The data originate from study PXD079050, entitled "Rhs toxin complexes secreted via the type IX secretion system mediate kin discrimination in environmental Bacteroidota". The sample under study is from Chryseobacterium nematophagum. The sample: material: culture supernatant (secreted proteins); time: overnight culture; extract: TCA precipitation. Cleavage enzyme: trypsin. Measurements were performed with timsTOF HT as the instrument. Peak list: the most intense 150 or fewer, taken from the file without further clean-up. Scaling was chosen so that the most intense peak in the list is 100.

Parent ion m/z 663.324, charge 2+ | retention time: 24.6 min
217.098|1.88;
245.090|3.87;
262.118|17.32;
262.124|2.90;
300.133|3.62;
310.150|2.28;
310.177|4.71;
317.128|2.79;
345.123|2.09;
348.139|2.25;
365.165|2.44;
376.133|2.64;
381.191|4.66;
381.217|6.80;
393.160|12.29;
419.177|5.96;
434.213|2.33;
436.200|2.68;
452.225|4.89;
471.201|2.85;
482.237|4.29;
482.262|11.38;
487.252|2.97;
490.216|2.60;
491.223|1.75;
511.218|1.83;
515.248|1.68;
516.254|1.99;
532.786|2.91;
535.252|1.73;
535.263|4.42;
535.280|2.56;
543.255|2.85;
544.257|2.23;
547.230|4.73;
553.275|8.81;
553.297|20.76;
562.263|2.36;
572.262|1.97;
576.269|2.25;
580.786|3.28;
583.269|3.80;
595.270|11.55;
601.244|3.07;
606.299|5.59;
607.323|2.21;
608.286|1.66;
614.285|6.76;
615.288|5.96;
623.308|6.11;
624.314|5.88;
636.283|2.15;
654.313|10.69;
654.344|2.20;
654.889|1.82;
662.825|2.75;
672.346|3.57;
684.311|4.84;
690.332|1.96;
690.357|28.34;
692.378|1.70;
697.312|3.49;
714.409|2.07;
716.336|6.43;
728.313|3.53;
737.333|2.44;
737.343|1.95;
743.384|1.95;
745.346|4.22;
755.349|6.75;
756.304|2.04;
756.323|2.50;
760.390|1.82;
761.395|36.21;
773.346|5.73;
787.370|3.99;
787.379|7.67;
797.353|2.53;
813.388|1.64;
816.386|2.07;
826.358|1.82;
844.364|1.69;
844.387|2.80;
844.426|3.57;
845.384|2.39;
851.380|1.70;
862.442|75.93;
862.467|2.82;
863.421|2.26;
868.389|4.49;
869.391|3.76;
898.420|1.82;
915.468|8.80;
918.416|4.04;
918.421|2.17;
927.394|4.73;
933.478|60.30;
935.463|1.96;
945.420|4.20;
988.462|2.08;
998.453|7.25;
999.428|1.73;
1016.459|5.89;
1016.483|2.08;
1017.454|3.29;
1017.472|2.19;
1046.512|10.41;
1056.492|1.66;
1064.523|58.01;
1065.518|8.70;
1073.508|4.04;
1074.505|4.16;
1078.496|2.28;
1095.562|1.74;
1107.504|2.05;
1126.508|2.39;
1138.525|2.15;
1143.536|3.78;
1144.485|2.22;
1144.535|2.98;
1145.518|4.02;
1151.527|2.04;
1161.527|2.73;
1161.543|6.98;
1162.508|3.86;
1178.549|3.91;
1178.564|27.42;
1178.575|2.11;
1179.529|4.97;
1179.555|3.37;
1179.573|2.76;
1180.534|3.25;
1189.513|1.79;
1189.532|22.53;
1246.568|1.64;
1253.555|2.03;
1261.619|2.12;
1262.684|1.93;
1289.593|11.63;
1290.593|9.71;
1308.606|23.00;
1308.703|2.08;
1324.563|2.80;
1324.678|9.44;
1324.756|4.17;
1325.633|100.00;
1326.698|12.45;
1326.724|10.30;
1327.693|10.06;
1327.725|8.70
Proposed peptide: FNMATAHATAYK, probability 99%
Mods: none | Calculated mass: 1324.6234 Da | Intensity explained: 60% | Bonds covered: 11 of 11 | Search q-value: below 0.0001
Fragment ions: [(245.090, "b2-NH3"), (262.118, "b2"), (310.150, "internal TAH"), (310.177, "y2"), (317.128, "internal NMA"), (365.165, "a3"), (376.133, "b3-NH3"), (381.191, "internal ATAH"), (381.217, "y3"), (393.160, "b3"), (482.262, "y4"), (547.230, "b5-H2O"), (553.297, "y5"), (580.786, "y11-H2O(2+)"), (608.286, "a6"), (636.283, "b6"), (654.313, "parent-H2O(2+)"), (672.346, "y6-H2O"), (690.357, "y6"), (743.384, "y7-H2O"), (745.346, "a7"), (756.323, "b7-NH3"), (761.395, "y7"), (773.346, "b7"), (816.386, "a8"), (826.358, "b8-H2O"), (844.387, "b8"), (844.426, "y8-H2O"), (845.384, "b8 iso1"), (862.442, "y8"), (915.468, "y9-H2O"), (933.478, "y9"), (945.420, "b9"), (988.462, "a10"), (998.453, "b10-H2O"), (999.428, "b10-NH3"), (1016.459, "b10"), (1017.454, "b10 iso1"), (1046.512, "y10-H2O"), (1064.523, "y10"), (1065.518, "y10 iso1"), (1151.527, "a11"), (1161.527, "b11-H2O"), (1161.543, "y11-NH3"), (1162.508, "b11-NH3"), (1178.564, "y11"), (1179.529, "b11"), (1180.534, "b11 iso1"), (1325.633, "parent")]